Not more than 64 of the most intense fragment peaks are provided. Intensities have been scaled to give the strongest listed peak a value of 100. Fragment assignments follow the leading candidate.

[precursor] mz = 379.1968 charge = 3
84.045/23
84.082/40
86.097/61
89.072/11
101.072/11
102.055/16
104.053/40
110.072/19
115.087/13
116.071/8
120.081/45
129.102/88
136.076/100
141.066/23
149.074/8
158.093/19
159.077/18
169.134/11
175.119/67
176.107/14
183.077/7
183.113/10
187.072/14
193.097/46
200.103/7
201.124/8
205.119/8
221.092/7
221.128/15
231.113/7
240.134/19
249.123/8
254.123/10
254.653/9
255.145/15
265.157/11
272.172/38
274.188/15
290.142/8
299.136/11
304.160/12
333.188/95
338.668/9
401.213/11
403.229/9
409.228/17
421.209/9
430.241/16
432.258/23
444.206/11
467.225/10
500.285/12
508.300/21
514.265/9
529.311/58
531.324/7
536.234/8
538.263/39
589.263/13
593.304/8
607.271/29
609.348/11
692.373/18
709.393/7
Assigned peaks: 136.076 = immonium Y, 333.188 = y3, 175.119 = y1, 529.311 = y5, 84.082 = immonium K-NH3, 607.271 = b5, 84.045 = immonium E-H2O, 432.258 = y4, 158.093 = y1-NH3, 159.077 = a2, 692.373 = y6, 102.055 = immonium E, 187.072 = b2, 589.263 = b5-H2O, 265.157 = y5^2, 444.206 = b4, 421.209 = int(EKY), 536.234 = int(DEKY)
Call: ADEKYPVGTR (99%)
Modified residues: none; Chemical formula: C49H78N14O17; Calculated mass: 1134.5669 Da; Cleavages seen: 6 of 9; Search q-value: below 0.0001; Protein's organism: Myxococcus xanthus; Observed mass: 1134.569 Da; Residues the ladder does not order: A1-D2, E3-K4, G8-T9

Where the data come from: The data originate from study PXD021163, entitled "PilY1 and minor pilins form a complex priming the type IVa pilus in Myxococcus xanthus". Biological source: Myxococcus xanthus DK 1622. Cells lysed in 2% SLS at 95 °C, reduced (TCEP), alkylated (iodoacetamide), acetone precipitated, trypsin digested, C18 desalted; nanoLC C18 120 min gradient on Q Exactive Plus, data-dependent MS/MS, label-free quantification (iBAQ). Experimental condition: strain: DK1622 derivative. The proteins were cleaved with trypsin.